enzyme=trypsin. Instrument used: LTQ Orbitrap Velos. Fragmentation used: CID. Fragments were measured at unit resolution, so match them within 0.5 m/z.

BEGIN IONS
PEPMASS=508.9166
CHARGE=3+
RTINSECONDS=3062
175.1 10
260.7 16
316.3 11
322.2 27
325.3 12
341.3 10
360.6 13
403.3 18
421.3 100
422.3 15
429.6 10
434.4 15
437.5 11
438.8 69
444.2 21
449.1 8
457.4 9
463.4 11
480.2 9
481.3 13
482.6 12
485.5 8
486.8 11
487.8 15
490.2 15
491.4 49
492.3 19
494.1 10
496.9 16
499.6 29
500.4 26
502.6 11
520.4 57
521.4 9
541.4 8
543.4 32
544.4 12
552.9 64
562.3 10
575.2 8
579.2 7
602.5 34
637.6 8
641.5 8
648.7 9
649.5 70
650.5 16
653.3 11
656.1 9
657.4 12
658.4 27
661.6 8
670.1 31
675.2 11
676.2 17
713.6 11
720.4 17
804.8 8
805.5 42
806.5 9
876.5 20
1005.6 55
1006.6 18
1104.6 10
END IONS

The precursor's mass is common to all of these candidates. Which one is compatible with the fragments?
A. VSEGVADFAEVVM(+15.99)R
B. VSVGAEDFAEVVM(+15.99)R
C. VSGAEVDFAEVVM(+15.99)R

The answer is C, VSGAEVDFAEVVM(+15.99)R.

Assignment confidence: almost certain
Identified fragments: 175.1 is y1 | 322.2 is y2 | 421.3 is y3 | 520.4 is y4 | 649.5 is y5 | 325.3 is y5^2 | 720.4 is y6 | 434.4 is y7^2 | 541.4 is y9^2 | 641.5 is y11^2 | 670.1 is y12^2 | 713.6 is y13^2 | 444.2 is b5 | 543.4 is b6 | 658.4 is b7 | 805.5 is b8 | 876.5 is b9 | 438.8 is b9^2 | 1005.6 is b10 | 1104.6 is b11 | 552.9 is b11^2 | 602.5 is b12^2 | 676.2 is b13^2 | 403.3 is b8^2 or y3-H2O | 422.3 is y3 iso1 | 521.4 is y4 iso1 | 544.4 is b6 iso1 | 650.5 is y5 iso1 | 806.5 is b8 iso1 | 1006.6 is b10 iso1